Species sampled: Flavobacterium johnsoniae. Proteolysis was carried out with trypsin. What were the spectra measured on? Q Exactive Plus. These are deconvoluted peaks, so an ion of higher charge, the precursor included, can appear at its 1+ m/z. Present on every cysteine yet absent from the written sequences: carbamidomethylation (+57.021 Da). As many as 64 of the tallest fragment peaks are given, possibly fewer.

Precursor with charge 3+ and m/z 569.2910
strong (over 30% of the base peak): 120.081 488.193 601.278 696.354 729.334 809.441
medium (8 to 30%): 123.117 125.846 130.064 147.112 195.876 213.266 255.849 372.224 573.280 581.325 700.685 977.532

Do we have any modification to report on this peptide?
No, none to report.

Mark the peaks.
y1+ 147.112
y5+ 581.325
y6+ 696.354
y7+ 809.441
y9+ 977.532
b3+ 488.193
b4+ 601.278
b5+ 729.334
a4+ 573.280
Imm-F 120.081

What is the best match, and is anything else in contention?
{"WWDIQPAIDFSSIK": "very strong"}